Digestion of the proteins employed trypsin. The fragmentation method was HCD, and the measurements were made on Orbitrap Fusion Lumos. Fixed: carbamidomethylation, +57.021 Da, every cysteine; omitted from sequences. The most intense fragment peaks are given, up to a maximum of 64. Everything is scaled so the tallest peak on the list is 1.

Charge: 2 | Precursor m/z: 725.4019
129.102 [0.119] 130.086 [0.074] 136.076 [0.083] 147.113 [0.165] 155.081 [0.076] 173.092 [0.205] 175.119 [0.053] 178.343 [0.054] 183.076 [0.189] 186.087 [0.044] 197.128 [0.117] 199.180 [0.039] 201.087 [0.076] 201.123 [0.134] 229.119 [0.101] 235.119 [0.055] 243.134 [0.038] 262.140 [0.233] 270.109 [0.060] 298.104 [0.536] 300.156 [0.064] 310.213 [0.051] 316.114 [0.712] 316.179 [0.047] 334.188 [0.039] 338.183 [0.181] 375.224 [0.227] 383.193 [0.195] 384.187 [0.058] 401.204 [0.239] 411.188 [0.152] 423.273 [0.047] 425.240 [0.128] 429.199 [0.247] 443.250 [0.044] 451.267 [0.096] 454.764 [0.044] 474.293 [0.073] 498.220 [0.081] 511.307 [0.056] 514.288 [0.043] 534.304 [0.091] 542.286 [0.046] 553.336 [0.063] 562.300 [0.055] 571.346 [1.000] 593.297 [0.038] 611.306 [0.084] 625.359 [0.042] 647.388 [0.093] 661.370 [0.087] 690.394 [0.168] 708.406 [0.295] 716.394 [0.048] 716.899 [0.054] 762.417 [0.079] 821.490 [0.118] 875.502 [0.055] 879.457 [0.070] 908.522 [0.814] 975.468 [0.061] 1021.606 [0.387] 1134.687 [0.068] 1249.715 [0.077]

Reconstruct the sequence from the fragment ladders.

The precursor appears at m/z 725.4019 with charge 2+; its neutral mass is 1448.789 Da.

Here is the y series, read from the C-terminus and starting from water plus a proton (19.018):
y1 147.113: +128.095 = K
y2 262.140: +115.027 = D
y3 375.224: +113.084 = L/I
y4 474.293: +99.069 = V
y5 571.346: +97.053 = P
y6 708.406: +137.060 = H
y7 821.490: +113.084 = L/I
y8 908.522: +87.032 = S
y9 1021.606: +113.084 = L/I
y10 1134.687: +113.081 = L/I
y11 1249.715: +115.028 = D
Mass difference, last y ion to MH+: 200.08 = a gap that fits A + E (order open)

b series, reading in from the N-terminus, initial value a proton (1.007):
b2 201.087: +200.080 = a gap that fits A + E (order open)
b3 316.114: +115.027 = D
b4 429.199: +113.085 = L/I
b5 542.286: +113.087 = L/I
b? 879.457: +337.171 = an open gap

So far the sequence reads {200.080}DLLSLHPVLDK, with masses in place of the unread parts. Leu and Ile weigh the same, so both are written L.

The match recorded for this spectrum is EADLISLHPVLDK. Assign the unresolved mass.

Gap 200.080 -> EA (200.080)
The peptide's calculated mass is 1448.787 Da.

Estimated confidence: 99%
Fragment matches: {"129.102": "y1-H2O", "130.086": "y1-NH3", "147.113": "y1", "173.092": "a2", "183.076": "b2-H2O", "197.128": "int. PV", "201.087": "b2", "201.123": "int. IS", "229.119": "int. DL", "235.119": "int. HP", "262.140": "y2", "298.104": "b3-H2O", "300.156": "int. ADL", "310.213": "int. PVL", "316.114": "b3", "334.188": "int. HPV", "338.183": "int. SLH", "375.224": "y3", "401.204": "a4", "411.188": "b4-H2O", "425.240": "int. PVLD", "429.199": "b4", "451.267": "int. ISLH", "454.764": "y8(2+)", "474.293": "y4", "511.307": "y9(2+)", "514.288": "a5", "542.286": "b5", "553.336": "y5-H2O", "571.346": "y5", "611.306": "b6-H2O", "625.359": "y11(2+)", "690.394": "y6-H2O", "708.406": "y6", "716.394": "prec-H2O(2+)", "716.899": "prec-H2O(2+) iso1", "821.490": "y7", "879.457": "b8", "908.522": "y8", "1021.606": "y9", "1134.687": "y10", "1249.715": "y11"}